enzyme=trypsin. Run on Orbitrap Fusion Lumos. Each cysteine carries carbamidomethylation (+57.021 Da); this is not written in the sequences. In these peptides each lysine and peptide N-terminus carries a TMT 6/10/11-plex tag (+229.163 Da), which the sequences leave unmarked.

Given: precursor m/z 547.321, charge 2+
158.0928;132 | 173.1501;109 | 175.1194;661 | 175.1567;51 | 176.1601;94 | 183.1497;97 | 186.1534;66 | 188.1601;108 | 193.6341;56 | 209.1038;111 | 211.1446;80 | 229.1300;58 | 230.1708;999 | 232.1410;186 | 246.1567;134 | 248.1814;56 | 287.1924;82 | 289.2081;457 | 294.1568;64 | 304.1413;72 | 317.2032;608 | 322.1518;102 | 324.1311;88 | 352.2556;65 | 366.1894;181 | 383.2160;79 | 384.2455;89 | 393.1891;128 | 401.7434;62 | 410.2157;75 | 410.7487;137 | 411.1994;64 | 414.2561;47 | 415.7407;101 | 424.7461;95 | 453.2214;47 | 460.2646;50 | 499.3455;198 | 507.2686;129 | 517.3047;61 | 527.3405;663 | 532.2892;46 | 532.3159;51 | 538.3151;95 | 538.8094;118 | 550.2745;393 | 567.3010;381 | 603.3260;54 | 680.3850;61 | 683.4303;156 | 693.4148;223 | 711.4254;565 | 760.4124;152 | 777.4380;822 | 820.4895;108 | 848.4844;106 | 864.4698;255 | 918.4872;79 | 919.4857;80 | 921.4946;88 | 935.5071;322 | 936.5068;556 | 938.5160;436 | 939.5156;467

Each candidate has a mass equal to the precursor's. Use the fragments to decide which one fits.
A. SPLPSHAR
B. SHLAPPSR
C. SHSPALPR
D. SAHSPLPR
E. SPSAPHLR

Best fit: A
Counting the matched b and y ions gives 13 for A, 4 for B, 4 for C, 4 for D and 6 for E.

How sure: very high
Fragment assignments: 158.0928 is y1-NH3, 175.1194 is y1, 183.1497 is int(PL-CO), 209.1038 is int(HA), 211.1446 is int(PL), 229.1300 is y2-NH3, 230.1708 is cleaved tag, 246.1567 is y2, 289.2081 is a1, 304.1413 is int(PSH-H2O), 317.2032 is b1, 322.1518 is int(PSH), 366.1894 is y3-NH3, 383.2160 is y3, 393.1891 is int(PSHA), 414.2561 is b2, 415.7407 is b6-H2O 2+, 424.7461 is b6 2+, 453.2214 is y4-NH3, 460.2646 is b7 2+, 499.3455 is a3, 527.3405 is b3, 532.2892 is int(PLPSH), 538.3151 is precursor-H2O 2+, 538.8094 is precursor-NH3 2+, 550.2745 is y5-NH3, 567.3010 is y5, 603.3260 is int(PLPSHA), 680.3850 is y6, 683.4303 is a5, 693.4148 is b5-H2O, 711.4254 is b5, 760.4124 is y7-NH3, 777.4380 is y7, 820.4895 is a6, 848.4844 is b6